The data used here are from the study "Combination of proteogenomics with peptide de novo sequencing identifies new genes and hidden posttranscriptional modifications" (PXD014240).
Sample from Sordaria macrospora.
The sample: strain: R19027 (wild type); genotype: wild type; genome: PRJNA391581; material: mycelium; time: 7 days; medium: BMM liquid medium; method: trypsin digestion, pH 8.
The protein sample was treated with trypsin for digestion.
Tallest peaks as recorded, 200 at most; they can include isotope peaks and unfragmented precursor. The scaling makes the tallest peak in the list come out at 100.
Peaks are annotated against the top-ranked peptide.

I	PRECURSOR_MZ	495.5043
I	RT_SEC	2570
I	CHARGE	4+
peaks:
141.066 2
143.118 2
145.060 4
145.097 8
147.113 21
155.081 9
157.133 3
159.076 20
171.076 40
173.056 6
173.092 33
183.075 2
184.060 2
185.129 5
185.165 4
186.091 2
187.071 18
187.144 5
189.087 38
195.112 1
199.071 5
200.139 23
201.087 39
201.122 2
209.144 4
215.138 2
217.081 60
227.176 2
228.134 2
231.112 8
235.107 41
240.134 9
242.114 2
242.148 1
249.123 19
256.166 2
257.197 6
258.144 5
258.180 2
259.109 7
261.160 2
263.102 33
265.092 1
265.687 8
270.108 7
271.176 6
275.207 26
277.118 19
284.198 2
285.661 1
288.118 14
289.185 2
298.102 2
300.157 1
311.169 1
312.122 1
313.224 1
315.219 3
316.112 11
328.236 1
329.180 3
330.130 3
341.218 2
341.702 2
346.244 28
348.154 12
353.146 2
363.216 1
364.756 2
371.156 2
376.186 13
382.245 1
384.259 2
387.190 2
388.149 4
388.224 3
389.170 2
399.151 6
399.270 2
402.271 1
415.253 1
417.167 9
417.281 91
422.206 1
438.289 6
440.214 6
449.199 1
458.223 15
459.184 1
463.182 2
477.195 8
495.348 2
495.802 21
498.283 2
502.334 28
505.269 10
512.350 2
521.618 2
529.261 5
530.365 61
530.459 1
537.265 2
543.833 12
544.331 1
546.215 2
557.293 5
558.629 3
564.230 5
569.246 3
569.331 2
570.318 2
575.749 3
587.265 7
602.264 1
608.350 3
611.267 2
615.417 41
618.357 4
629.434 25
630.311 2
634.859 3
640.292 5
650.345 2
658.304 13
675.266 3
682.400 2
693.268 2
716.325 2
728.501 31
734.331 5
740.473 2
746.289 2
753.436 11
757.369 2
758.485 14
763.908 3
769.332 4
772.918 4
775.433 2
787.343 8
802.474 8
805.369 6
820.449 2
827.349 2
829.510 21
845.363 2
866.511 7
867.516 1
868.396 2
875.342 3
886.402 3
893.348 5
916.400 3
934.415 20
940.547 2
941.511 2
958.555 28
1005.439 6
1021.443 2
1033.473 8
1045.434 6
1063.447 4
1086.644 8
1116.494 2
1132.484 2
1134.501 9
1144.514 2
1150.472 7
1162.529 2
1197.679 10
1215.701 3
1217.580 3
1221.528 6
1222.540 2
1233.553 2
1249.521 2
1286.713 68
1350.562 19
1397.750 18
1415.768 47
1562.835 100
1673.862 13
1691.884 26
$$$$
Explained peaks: 147.113 y1, 275.207 y2, 346.244 y3, 417.281 y4, 209.144 y4^2+, 530.365 y5, 265.687 y5^2+, 629.434 y6, 315.219 y6^2+, 758.485 y7, 829.510 y8, 415.253 y8^2+, 958.555 y9, 1086.644 y10, 543.833 y10^2+, 1215.701 y11, 608.350 y11^2+, 1286.713 y12, 1415.768 y13, 1562.835 y14, 521.618 y14^3+, 1691.884 y15, 217.081 b2, 288.118 b3, 417.167 b4, 564.230 b5, 693.268 b6, 893.348 b8, 1021.443 b9, 1150.472 b10, 575.749 b10^2+, 1221.528 b11, 611.267 b11^2+, 1350.562 b12, 257.197 y2-H2O, 258.180 y2-NH3, 328.236 y3-H2O, 399.270 y4-H2O, 740.473 y7-H2O, 940.547 y9-H2O, 1197.679 y11-H2O, 634.859 y12-H2O^2+, 1397.750 y13-H2O, 772.918 y14-H2O^2+, 1673.862 y15-H2O, 199.071 b2-H2O, 270.108 b3-H2O, 399.151 b4-H2O, 546.215 b5-H2O, 675.266 b6-H2O, 746.289 b7-H2O, 875.342 b8-H2O, 1132.484 b10-H2O, 602.264 b11-H2O^2+, 716.325 b13-H2O^2+, 189.087 a2, 157.133 internal LA-CO, 159.076 internal DA-CO, 173.092 internal AE-CO, 183.075 internal AE-H2O, 185.129 internal LA, 187.071 internal DA, 200.139 internal AK, 201.087 internal AE, 240.134 internal EK-H2O, 249.123 internal EF-CO, 256.166 internal LAA, 258.144 internal EK, 259.109 internal EF-H2O, 271.176 internal AAK, 277.118 internal EF, 284.198 internal VLA, 298.102 internal DAE-H2O, 300.157 internal AEV, 311.169 internal AEK-H2O, 316.112 internal DAE, 329.180 internal AEK, 330.130 internal EAE, 348.154 internal AEF, 384.259 internal LAAK, 387.190 internal EKE, 458.223 internal EAEK, 463.182 internal DAEF, 477.195 internal AEFE, 544.331 y10^2+ isotope, 1222.540 b11 isotope
Putative IDs:
1. TDAEFEAEKEAEVLAAKK, probability 99%
PTMs: none
Chemical formula: C86H139N21O32
Calculated mass: 1977.9895 Da
From protein: Ubiquitin carboxyl-terminal hydrolase (SMACR_06800, A0A8S8ZPZ3)
Order taken from the database: T1-D2
Probable co-eluting peptide: RVNQAIALLTTGAR (3+), giving 505.269 y5, 618.357 y6, 682.400 b6, 753.436 b7, 802.474 y8